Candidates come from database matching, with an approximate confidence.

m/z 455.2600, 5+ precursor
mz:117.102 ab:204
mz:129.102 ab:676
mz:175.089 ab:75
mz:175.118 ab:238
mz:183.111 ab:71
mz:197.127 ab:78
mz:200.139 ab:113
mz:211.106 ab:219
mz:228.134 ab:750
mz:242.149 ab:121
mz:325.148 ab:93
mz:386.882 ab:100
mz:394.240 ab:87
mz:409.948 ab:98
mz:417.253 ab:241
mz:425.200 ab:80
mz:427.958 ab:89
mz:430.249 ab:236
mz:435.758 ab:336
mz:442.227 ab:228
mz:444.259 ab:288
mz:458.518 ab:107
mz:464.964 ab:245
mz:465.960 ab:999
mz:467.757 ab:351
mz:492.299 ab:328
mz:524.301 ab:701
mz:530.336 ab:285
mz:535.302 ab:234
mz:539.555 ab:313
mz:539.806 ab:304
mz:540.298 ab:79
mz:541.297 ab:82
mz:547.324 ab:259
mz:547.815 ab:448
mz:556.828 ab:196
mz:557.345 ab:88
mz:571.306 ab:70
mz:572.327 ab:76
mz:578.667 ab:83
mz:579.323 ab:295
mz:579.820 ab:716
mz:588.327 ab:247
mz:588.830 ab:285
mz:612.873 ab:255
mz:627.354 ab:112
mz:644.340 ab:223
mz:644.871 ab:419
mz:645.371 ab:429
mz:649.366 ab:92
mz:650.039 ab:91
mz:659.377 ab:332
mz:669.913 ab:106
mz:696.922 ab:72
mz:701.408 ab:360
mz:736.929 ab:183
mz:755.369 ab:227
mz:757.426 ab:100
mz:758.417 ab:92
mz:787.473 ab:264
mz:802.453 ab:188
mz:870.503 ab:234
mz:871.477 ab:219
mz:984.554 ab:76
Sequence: VQVDVKMAILQIM[Oxidation]KELNKR
Posterior probability: 0.99
Modified residues: oxidation on M13
Chemical formula: C99H178N28O28S2
Matched intensity: 61%
Protein: Transcription intermediary factor 1-beta (TRIM28, Q13263)
Protein positions: 291-309
Species: Homo sapiens
Assigned peaks: [(228.134, "b2"), (579.820, "y9-NH3^2"), (524.301, "y8^2"), (645.371, "y10^2 iso1"), (644.871, "y10^2"), (701.408, "y11^2"), (467.757, "y7^2"), (435.758, "y7-CH4SO^2"), (659.377, "y5"), (492.299, "y8-CH4SO^2"), (579.323, "y9-H2O^2"), (444.259, "KMAI internal"), (588.830, "y9^2 iso1"), (530.336, "y4"), (787.473, "y6"), (612.873, "y10-CH4SO^2"), (588.327, "y9^2"), (417.253, "y3"), (175.118, "y1"), (430.249, "y10^3"), (535.302, "y13^3"), (442.227, "b4"), (211.106, "b2-NH3"), (871.477, "b8"), (802.453, "y13^2"), (736.929, "y12^2"), (242.149, "LQ internal"), (200.139, "a2"), (649.366, "y16^3"), (394.240, "y6^2"), (541.297, "b5"), (425.200, "b4-NH3"), (984.554, "b9")]

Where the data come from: The sample material stems from Homo sapiens. For digestion, trypsin was used. Fragmentation technique: HCD.